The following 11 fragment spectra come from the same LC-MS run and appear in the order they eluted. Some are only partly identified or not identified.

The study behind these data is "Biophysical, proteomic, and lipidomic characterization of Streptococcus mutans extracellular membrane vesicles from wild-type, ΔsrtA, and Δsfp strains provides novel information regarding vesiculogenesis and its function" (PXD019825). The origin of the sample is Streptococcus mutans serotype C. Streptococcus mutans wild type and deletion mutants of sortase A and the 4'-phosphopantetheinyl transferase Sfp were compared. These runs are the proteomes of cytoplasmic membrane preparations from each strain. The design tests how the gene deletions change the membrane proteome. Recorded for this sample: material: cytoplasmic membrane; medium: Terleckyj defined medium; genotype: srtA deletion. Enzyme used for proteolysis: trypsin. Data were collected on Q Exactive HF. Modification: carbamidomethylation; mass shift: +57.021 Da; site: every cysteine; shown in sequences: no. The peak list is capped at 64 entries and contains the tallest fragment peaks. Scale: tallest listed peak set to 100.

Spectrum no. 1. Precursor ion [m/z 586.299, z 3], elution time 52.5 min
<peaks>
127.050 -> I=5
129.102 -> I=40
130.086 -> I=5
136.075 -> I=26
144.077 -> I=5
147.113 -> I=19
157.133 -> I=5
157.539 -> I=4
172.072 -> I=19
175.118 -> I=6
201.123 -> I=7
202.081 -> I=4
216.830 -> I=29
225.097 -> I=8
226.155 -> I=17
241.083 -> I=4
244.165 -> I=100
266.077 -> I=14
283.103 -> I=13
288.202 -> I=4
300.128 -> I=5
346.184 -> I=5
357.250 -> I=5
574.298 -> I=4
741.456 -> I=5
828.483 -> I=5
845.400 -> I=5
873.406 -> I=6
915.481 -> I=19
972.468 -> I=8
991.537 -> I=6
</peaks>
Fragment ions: y1+ (147.113) | y2+ (244.165) | y3+ (357.250) | y7+ (741.456) | y8+ (828.483) | y9+ (991.537) | b2+ (172.072) | b3+ (300.128) | y1-H2O+ (129.102) | y1-NH3+ (130.086) | y2-H2O+ (226.155) | b3-NH3+ (283.103) | a2+ (144.077) | LS internal (201.123) | SH internal (225.097) | Y immonium (136.075)
Hits:
1. NGQELSHYSN[Deamidated]GIVIPK (prob. 0.90)
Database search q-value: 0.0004

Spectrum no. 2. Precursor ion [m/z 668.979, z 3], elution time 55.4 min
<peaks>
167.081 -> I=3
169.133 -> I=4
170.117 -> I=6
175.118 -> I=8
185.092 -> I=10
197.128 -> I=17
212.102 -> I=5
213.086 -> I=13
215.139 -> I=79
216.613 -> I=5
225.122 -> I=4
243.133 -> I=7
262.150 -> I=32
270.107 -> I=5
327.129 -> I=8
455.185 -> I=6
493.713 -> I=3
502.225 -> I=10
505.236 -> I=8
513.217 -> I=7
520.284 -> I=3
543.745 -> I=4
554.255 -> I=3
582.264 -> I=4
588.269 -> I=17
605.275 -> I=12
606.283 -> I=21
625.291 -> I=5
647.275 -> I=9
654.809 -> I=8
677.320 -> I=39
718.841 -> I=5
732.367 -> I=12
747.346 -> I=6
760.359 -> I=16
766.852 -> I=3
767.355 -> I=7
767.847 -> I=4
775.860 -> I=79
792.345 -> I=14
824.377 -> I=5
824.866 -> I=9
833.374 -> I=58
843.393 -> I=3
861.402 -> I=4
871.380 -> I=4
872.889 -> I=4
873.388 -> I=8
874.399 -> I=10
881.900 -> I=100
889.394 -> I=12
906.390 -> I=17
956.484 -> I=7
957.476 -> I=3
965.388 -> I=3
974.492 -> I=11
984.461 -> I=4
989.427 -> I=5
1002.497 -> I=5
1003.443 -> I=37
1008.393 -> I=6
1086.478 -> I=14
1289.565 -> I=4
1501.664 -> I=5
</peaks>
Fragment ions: none made
Hits: no confident match

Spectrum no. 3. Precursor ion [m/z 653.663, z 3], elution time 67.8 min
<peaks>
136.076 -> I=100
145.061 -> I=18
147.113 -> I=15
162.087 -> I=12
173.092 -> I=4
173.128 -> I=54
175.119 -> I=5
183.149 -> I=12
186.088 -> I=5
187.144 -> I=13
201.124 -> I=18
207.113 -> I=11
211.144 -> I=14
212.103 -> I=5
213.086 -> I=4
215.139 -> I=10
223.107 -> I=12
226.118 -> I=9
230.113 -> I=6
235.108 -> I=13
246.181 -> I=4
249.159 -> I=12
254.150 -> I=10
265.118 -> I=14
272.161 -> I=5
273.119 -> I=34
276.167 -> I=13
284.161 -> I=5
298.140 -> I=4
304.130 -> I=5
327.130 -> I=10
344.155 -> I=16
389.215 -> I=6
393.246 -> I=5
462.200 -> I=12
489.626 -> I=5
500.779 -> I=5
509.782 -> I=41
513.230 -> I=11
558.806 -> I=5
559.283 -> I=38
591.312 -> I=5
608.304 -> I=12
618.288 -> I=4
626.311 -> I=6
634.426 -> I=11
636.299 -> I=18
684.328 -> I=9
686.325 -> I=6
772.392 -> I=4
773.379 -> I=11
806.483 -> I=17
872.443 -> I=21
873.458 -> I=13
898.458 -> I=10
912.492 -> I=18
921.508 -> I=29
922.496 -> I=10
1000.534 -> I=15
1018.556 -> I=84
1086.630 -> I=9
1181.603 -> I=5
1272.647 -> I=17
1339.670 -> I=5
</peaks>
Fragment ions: y1+ (147.113) | y2+ (246.181) | y3+ (393.246) | y5+ (634.426) | y7+ (806.483) | y8+ (921.508) | y9+ (1018.556) | y9++ (509.782) | y10++ (591.312) | b2+ (145.061) | b3+ (273.119) | b4+ (344.155) | y9-H2O+ (1000.534) | y9-H2O++ (500.779) | b4-NH3+ (327.130) | GQ internal (186.088) | AY-CO internal (207.113) | PN[Deamidated] internal (213.086) | AY internal (235.108) | IGT-H2O internal (254.150) | TY internal (265.118) | IGT internal (272.161) | PN[Deamidated]GDK internal (513.230) | PN[Deamidated]GDKI internal (626.311) | Y immonium (136.076)
Hits:
1. SGQAYIGTYPN[Deamidated]GDKIFVK (prob. 0.99)
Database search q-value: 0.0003 | Species: Streptococcus mutans

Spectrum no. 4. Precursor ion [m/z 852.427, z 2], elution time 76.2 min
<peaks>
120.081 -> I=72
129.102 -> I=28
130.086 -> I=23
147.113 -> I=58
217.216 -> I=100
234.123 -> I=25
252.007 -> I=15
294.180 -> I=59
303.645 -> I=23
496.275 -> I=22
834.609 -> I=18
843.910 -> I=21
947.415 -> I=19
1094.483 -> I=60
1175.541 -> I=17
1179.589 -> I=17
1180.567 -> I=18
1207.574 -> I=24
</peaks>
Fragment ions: y1+ (147.113) | y2+ (294.180) | y4+ (496.275) | b8+ (947.415) | b9+ (1094.483) | b10+ (1207.574) | y1-H2O+ (129.102) | y1-NH3+ (130.086) | a2+ (234.123) | F immonium (120.081)
Hits:
1. NFEVRGDEFITTFK with an M+1 precursor (prob. 0.90)
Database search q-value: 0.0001 | Species: Streptococcus mutans

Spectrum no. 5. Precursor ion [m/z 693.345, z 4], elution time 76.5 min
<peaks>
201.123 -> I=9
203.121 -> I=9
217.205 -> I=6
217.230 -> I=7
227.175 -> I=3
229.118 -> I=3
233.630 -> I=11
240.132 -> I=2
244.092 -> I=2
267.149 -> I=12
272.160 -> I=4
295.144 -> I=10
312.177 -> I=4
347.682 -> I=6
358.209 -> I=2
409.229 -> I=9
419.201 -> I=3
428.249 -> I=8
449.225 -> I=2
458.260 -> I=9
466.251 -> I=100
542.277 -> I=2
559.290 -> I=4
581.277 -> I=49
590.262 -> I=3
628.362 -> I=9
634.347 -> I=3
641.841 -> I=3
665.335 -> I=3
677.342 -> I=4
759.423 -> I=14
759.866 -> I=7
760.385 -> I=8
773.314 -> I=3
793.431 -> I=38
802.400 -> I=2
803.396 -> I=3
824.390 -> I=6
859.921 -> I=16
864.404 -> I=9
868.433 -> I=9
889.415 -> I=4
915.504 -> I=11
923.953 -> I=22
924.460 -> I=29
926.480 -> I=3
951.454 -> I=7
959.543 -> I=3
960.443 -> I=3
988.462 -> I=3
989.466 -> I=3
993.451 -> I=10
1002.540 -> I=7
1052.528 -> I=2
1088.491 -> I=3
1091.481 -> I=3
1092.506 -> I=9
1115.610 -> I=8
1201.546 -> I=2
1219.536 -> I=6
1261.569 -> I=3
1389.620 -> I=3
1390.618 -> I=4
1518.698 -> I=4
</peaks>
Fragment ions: y2+ (312.177) | y3+ (409.229) | y4+ (466.251) | y4++ (233.630) | y5+ (581.277) | y6++ (347.682) | y7+ (793.431) | y8+ (924.460) | y9+ (1052.528) | b2+ (201.123) | b4+ (458.260) | b6+ (628.362) | b12++ (641.841) | b15++ (802.400) | b16++ (859.921) | b17++ (923.953) | b18++ (989.466) | y4-NH3+ (449.225) | y6-NH3+ (677.342) | LD internal (229.118) | DQ internal (244.092) | IKEG internal (428.249)
Hits:
1. SIKEGLMTTIHAYTGDQMVLDGPHR (prob. 0.99)
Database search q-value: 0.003 | Species: Streptococcus mutans | Termini: one end was not made by the enzyme

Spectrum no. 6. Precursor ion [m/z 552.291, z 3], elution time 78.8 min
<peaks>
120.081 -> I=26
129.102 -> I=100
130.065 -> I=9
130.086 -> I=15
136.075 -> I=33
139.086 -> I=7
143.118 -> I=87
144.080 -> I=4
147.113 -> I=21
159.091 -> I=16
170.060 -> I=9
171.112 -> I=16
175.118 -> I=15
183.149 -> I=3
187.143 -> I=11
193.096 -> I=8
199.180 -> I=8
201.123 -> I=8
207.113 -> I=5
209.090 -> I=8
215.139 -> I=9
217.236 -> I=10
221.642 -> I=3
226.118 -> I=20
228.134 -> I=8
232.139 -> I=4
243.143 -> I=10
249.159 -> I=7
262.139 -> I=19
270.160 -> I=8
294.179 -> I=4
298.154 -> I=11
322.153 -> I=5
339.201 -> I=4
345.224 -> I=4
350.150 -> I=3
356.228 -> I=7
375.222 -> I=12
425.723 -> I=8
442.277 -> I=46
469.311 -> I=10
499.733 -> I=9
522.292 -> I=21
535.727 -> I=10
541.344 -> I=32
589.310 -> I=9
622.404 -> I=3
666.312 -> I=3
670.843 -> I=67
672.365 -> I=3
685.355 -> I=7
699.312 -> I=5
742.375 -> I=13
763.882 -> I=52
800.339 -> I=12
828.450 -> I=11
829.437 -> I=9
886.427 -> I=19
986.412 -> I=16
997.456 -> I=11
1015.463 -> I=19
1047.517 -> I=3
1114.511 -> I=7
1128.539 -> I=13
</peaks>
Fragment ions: y1+ (175.118) | y2+ (232.139) | y3+ (345.224) | y4+ (442.277) | y4++ (221.642) | y5+ (541.344) | y8+ (828.450) | y11++ (589.310) | y12++ (670.843) | y13++ (763.882) | b9+ (1114.511) | b2-NH3+ (298.154) | Y immonium (136.075) | W immonium (159.091)
Hits:
1. KWYIVDATDVPLGR with a sodium ion in place of a proton (+21.982 Da); the site is not settled (prob. 0.90)
Species: Streptococcus mutans

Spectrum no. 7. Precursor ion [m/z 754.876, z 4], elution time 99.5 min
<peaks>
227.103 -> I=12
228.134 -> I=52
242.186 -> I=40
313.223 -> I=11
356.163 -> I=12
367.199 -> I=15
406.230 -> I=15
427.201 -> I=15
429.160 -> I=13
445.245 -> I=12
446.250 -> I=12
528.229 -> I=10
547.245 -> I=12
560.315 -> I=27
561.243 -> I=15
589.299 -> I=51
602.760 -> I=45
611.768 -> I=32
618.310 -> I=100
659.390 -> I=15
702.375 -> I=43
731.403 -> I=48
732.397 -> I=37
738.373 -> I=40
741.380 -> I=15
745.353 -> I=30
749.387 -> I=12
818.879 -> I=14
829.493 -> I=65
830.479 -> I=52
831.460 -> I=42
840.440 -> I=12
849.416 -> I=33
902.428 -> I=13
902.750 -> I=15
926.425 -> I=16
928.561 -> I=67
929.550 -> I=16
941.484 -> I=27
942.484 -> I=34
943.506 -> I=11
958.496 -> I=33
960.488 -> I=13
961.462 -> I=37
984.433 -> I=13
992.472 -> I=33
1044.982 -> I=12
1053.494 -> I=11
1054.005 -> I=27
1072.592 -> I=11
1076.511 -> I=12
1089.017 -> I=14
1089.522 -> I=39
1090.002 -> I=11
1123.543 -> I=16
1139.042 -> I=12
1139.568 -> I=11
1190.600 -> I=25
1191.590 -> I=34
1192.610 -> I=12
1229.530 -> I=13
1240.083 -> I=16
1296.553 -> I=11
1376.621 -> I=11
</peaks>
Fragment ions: y3+ (367.199) | y7+ (738.373) | y11+ (1229.530) | y12+ (1376.621) | y13++ (745.353) | y14++ (818.879) | y19++ (1053.494) | y20++ (1089.017) | b2+ (242.186) | b3+ (313.223) | b7+ (741.380) | b8+ (840.440) | y8-NH3+ (849.416) | y19-NH3++ (1044.982) | y19++ isotope (1054.005)
Hits:
1. IKAPESDVAGQANVFIFPDLQSGNIGYK and a calcium ion in place of two protons (+37.947 Da), position not fixed by the fragments (prob. 0.40)

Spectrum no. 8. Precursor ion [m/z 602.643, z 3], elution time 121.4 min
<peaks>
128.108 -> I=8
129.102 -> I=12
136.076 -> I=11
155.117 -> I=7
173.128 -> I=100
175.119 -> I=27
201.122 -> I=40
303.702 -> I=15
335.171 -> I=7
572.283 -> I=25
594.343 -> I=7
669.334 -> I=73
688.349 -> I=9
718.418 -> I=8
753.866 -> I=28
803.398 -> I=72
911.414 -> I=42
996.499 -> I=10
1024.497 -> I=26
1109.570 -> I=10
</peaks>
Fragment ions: y1+ (175.119) | y4+ (572.283) | y5+ (669.334) | y5++ (335.171) | y11++ (688.349) | y12++ (753.866) | y13++ (803.398) | b2+ (201.122) | b8+ (911.414) | b9+ (1024.497) | a2+ (173.128) | a9+ (996.499) | Y immonium (136.076)
Hits:
1. TVVMTVEELLPYSFR with a sodium ion in place of a proton (+21.982 Da) (unlocalised) (prob. 0.90)
Species: Streptococcus mutans

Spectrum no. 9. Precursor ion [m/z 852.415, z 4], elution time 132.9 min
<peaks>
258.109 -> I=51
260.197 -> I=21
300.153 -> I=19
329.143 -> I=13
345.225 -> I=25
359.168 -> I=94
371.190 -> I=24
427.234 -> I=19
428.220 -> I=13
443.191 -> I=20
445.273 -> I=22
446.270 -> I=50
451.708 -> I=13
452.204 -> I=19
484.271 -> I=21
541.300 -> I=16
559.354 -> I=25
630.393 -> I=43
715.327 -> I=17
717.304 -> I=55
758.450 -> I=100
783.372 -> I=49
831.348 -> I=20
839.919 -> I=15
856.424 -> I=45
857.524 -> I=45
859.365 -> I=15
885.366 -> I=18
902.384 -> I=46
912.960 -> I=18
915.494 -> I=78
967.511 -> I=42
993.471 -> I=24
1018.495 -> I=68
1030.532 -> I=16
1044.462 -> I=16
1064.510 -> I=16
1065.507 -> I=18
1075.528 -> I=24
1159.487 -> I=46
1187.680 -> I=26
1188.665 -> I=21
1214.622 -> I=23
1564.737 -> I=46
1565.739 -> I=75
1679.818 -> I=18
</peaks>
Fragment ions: y2+ (260.197) | y7+ (856.424) | y8+ (993.471) | y9+ (1064.510) | y15+ (1564.737) | y17++ (912.960) | y19++ (1018.495) | b7+ (717.304) | b8+ (831.348) | b9+ (902.384) | b11+ (1044.462) | b12+ (1159.487) | b9-NH3+ (885.366) | AAD internal (258.109) | DAI internal (300.153) | AAAD internal (329.143) | PNF internal (359.168) | ADLA internal (371.190) | y9+ isotope (1065.507) | y15+ isotope (1565.739)
Hits:
1. N[Deamidated]SSQDAINAAADVLPNFLGGSADLAHSNMTYIK (prob. 0.65)
2. NSSQ[Deamidated]DAINAAADVLPNFLGGSADLAHSNMTYIK (prob. 0.20)
Species: Streptococcus mutans

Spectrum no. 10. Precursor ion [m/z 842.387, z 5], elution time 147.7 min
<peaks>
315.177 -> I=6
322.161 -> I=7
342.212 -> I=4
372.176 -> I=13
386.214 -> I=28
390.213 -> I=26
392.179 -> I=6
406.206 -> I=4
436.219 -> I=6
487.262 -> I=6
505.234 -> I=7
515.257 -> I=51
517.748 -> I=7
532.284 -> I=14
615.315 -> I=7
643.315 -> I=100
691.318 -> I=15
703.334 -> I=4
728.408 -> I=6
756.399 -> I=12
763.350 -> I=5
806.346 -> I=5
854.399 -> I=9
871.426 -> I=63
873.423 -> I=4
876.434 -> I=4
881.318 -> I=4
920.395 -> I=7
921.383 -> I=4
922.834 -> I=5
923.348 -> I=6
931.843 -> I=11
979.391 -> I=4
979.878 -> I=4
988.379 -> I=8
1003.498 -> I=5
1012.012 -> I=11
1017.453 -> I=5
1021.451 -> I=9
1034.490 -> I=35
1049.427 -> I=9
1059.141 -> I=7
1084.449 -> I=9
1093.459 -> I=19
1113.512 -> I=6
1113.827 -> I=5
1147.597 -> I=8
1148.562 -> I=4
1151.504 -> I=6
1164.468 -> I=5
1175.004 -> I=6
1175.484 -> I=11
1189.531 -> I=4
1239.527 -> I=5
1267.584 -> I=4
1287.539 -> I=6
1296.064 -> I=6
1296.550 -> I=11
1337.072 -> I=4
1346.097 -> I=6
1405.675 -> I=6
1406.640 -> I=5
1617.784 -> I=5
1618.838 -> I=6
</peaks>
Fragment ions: y3+ (390.213) | y4+ (505.234) | y5+ (691.318) | y6+ (806.346) | y7+ (920.395) | y8+ (1049.427) | y9+ (1164.468) | y14++ (881.318) | y15++ (931.843) | y16++ (988.379) | y18++ (1093.459) | y19++ (1175.004) | y21++ (1296.064) | y28+++ (1151.504) | b3+ (315.177) | b4+ (386.214) | b5+ (515.257) | b6+ (643.315) | b6++ (322.161) | b7+ (756.399) | b8+ (871.426) | b8++ (436.219) | b9+ (1034.490) | b9++ (517.748) | b12+ (1405.675) | b12++ (703.334) | b17++ (1012.012) | y15-H2O++ (922.834) | y16-H2O++ (979.391) | y16-NH3++ (979.878) | y18-H2O++ (1084.449) | y21-NH3++ (1287.539) | y22-NH3++ (1337.072) | b8-NH3+ (854.399) | b9-NH3+ (1017.453) | b17-NH3++ (1003.498) | a5+ (487.262) | a7+ (728.408) | VNK internal (342.212) | IEE internal (372.176) | IDY internal (392.179) | NKY internal (406.206)
Hits:
1. RSAAEQIDYIEELVNKYPIITIEDAMDENDWDGWK plus a calcium ion in place of two protons (+37.947 Da), site not determined (prob. 0.90)
Species: Streptococcus mutans

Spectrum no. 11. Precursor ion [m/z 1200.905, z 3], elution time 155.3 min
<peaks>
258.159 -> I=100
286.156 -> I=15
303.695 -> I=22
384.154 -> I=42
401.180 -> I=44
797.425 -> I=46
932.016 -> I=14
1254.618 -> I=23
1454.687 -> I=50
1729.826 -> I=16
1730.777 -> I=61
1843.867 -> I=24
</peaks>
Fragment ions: y6+ (797.425) | y10+ (1254.618) | y12+ (1454.687) | y14+ (1730.777) | y15+ (1843.867) | b2+ (286.156) | b3+ (401.180) | a2+ (258.159)
Hits:
1. WVDLSLNSFSDIENHIFEAEN[Deamidated]LNDTFNFIR (prob. 0.40)
2. WVDLSLNSFSDIENHIFEAENLN[Deamidated]DTFNFIR (prob. 0.15)